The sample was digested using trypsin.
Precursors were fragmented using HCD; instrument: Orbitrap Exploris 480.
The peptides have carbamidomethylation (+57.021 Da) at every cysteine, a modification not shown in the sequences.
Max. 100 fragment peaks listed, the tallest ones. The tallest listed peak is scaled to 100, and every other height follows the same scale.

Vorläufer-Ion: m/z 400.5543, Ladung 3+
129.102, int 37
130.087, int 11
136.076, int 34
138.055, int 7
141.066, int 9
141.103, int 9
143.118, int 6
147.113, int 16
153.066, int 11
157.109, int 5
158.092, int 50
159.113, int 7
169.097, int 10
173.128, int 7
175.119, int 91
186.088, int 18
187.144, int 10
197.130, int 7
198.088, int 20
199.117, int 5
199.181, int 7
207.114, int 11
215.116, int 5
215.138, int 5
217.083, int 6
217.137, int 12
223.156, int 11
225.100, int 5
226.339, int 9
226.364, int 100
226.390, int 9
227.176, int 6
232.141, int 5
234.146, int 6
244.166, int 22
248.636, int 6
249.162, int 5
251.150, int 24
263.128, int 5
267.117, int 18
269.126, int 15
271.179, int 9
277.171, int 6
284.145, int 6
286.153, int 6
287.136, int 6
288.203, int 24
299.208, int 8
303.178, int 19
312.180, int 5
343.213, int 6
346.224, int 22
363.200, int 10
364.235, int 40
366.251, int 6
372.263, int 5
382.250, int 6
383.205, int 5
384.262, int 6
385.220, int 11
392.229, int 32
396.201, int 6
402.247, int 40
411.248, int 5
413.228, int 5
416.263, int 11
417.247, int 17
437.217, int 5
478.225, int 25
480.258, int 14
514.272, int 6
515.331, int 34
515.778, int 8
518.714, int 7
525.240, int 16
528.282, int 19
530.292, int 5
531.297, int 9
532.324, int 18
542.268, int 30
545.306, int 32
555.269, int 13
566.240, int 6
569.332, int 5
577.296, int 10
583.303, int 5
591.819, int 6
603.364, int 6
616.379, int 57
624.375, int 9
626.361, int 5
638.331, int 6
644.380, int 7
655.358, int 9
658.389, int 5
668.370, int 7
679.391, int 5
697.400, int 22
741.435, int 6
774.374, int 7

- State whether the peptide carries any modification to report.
  No modifications to list.

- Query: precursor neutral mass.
  M = (m/z − 1.00728) × 3 = 1198.641 Da.

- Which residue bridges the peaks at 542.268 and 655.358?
  For a gap of 113.090, the match is leucine or isoleucine (L/I), with residue mass 113.084.

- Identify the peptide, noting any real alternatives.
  {"QRQELQELR": "99%"}

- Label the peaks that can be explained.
  175.119 = y1 | 288.203 = y2 | 417.247 = y3 | 545.306 = y4 | 658.389 = y5 | 413.228 = b3 | 207.114 = b3 2+ | 542.268 = b4 | 655.358 = b5 | 157.109 = y1-H2O | 158.092 = y1-NH3 | 271.179 = y2-NH3 | 528.282 = y4-NH3 | 385.220 = y6-H2O 2+ | 396.201 = b3-NH3 | 525.240 = b4-NH3 | 263.128 = b4-NH3 2+ | 638.331 = b5-NH3 | 383.205 = b6-H2O 2+ | 514.272 = a4
Likely also present: VKVEPAVDTSR/3 at m/z 400.89, with 363.200 = y3 | 478.225 = y4 | 577.296 = y5 | 624.375 = b6